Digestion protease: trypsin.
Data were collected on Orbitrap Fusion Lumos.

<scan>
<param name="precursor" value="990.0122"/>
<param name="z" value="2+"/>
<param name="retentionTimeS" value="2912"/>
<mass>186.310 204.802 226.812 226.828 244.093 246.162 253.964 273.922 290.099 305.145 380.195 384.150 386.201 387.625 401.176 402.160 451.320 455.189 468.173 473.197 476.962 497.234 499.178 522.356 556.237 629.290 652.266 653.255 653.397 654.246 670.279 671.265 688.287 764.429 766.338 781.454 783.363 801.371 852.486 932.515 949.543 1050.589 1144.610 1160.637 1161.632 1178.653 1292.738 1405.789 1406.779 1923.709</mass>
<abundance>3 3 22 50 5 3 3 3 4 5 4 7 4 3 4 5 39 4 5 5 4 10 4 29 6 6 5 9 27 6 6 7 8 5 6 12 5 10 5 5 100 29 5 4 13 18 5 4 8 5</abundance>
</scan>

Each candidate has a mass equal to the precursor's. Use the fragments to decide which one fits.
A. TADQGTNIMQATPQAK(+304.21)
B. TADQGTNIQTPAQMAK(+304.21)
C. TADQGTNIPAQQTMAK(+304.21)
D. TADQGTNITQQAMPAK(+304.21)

B, TADQGTNIQTPAQMAK(+304.21). b and y ions matched in the spectrum: 7 for A, 12 for B, 8 for C and 8 for D.

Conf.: 0.99
Matched peaks: internal-DQ (244.09); internal-GTNI (386.20); internal-QGTN (401.18); internal-DQGT (402.16); y_1 (451.32); b_5-H2O (455.19); b_5 (473.20); y_2 (522.36); b_6-H2O (556.24); y_3 (653.40); b_7-H2O (670.28); b_7-NH3 (671.27); b_7 (688.29); y_4-NH3 (764.43); y_4 (781.45); b_8-H2O (783.36); b_8 (801.37); y_5 (852.49); y_6-NH3 (932.52); y_6 (949.54); y_7 (1050.59); y_8-H2O (1160.64); y_8-NH3 (1161.63); y_8 (1178.65); y_10 (1405.79)